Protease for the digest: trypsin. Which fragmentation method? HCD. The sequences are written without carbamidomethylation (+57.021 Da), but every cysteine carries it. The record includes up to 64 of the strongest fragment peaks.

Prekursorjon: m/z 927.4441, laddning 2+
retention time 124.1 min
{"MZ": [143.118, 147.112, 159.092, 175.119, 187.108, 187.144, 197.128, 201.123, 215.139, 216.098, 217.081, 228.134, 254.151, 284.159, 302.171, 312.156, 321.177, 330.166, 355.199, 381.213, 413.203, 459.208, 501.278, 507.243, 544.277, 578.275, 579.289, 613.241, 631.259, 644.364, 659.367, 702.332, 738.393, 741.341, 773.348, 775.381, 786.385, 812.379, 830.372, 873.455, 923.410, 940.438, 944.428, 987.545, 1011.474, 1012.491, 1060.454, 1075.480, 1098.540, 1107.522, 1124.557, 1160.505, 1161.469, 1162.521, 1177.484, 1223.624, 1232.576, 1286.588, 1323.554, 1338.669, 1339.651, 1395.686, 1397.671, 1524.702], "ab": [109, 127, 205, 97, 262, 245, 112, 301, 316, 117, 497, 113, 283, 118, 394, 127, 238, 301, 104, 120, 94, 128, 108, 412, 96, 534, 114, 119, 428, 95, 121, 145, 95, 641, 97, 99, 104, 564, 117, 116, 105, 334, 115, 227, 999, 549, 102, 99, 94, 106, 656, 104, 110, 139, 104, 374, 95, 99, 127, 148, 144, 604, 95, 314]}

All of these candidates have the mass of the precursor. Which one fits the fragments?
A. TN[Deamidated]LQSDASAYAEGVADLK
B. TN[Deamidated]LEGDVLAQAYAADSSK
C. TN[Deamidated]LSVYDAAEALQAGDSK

B = TN[Deamidated]LEGDVLAQAYAADSSK. Matches among the b and y ions: 4 for A, 16 for B and 4 for C.

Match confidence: secure, 98%
Assigned peaks: 147.112 [y1]; 321.177 [y3]; 507.243 [y5]; 578.275 [y6]; 741.341 [y7]; 812.379 [y8]; 940.438 [y9]; 1011.474 [y10]; 1124.557 [y11]; 1223.624 [y12]; 1395.686 [y14]; 1524.702 [y15]; 217.081 [b2]; 330.166 [b3]; 459.208 [b4]; 631.259 [b6]; 923.410 [y9-NH3]; 1107.522 [y11-NH3]; 312.156 [b3-H2O]; 613.241 [b6-H2O]; 302.171 [a3]